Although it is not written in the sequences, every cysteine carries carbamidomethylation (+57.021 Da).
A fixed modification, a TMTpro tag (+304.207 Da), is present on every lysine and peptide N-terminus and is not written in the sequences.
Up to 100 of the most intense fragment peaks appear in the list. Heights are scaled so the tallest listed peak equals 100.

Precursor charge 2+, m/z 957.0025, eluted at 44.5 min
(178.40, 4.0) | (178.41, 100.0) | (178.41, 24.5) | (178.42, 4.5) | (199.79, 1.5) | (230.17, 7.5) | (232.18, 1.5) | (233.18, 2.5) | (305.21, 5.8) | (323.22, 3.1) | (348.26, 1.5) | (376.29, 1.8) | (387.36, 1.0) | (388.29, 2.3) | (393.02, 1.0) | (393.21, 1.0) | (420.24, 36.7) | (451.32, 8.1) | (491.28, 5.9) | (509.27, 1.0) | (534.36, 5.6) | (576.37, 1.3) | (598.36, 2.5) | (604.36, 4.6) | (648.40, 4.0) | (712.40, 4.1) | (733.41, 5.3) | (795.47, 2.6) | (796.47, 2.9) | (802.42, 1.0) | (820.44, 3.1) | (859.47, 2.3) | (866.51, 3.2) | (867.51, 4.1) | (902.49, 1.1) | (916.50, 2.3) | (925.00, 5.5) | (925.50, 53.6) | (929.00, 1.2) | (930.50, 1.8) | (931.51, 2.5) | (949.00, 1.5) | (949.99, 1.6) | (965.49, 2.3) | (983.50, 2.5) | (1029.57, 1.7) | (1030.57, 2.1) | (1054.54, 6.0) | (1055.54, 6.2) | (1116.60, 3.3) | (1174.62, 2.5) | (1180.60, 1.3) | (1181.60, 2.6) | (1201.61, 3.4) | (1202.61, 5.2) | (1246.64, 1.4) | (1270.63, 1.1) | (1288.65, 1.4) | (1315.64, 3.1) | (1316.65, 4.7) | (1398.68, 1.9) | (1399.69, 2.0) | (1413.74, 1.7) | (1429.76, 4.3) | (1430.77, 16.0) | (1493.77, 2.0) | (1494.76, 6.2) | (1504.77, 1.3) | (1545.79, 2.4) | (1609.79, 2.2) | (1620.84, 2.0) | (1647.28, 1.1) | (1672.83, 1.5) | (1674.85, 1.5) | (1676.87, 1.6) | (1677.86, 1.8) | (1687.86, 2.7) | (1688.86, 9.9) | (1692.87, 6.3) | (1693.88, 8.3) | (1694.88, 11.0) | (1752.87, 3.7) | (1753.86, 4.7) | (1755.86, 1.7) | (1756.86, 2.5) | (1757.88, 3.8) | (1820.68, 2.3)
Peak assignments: y1 (451.32); y2 (598.36); y3 (712.40); y4 (859.47); y5 (930.50); y7 (1180.60); y10 (1493.77); b1 (420.24); b2 (491.28); b3 (604.36); b4 (733.41); b5 (820.44); b6 (983.50); b7 (1054.54); b8 (1201.61); b9 (1315.64); y2-CH4SO (534.36); y3-CH4SO (648.40); y4-CH4SO (795.47); y5-CH4SO (866.51); y6-CH4SO (1029.57); y7-CH4SO (1116.60); y10-CH4SO (1429.76); b5-H2O (802.42); b6-H2O (965.49); b10-CH4SO (1398.68); a3 (576.37); prec-CH4SO(2+) (925.00); whole tag (305.21); y6-CH4SO isotope (1030.57); b7 isotope (1055.54); b9 isotope (1316.65); b10-CH4SO isotope (1399.69)
Match: N[+0.9840]ALESYAFNM[+15.9949]K
ID confidence: almost certain
PTMs: deamidation on N1 and oxidation on M10 | Molecular formula: C73[13C]14H135N15[15N]4O26S | Monoisotopic mass: 1911.9897 Da | Precursor error: +0.4 ppm | Intensity explained: 31% | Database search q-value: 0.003 | Residues the ladder does not order: none

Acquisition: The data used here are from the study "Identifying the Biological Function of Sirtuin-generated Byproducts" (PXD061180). Sample source (organism): Homo sapiens. Sample conditions: strain: HCT116; material: cell lysate; extract: soluble fraction after 48-58 °C heat gradient; multiplexed treatments: water control, O-acetyl-ADP-ribose, ADP-ribose, nicotinamide, NAD, AMP (1 mM each). Proteins were subjected to digestion with trypsin. Instrument: Orbitrap Fusion Lumos, HCD.